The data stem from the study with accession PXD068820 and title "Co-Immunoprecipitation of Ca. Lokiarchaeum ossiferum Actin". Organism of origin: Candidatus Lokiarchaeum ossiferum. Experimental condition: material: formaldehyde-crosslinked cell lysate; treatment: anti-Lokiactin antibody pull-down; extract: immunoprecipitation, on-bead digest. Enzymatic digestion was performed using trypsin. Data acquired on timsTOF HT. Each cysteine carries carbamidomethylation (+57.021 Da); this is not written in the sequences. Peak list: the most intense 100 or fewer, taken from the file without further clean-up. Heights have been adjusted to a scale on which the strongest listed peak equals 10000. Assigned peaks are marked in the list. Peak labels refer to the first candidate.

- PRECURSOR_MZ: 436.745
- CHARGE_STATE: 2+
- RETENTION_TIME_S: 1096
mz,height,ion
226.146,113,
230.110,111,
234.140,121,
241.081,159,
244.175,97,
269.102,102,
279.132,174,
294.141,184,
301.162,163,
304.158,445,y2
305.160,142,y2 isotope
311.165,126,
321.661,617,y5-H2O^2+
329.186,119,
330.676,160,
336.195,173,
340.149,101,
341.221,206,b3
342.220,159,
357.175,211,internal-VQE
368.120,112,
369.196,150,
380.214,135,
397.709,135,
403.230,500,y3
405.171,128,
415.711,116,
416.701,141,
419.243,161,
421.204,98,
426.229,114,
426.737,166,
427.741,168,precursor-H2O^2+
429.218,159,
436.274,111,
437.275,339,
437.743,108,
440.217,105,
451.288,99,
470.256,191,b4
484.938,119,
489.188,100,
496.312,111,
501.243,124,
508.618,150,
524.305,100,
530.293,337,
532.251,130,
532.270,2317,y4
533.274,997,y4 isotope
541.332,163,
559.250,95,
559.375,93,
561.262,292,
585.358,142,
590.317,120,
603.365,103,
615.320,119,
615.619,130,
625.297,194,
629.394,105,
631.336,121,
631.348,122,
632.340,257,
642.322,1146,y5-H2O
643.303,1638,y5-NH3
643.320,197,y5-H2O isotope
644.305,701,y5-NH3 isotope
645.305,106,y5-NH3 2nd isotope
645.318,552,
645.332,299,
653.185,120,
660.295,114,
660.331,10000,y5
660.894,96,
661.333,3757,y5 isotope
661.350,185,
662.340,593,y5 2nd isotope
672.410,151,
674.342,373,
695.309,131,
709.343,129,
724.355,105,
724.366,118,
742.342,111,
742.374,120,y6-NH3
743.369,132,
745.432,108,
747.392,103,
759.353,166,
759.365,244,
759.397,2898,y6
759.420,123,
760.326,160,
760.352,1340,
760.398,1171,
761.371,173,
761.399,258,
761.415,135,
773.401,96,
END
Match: IVQEVER
Probability correct: 0.99
Modified residues: none; Formula: C37H65N11O13; Bond coverage: 5 of 6; Measured neutral mass: 871.475 Da; Order not fixed by the main ion series: E6-R7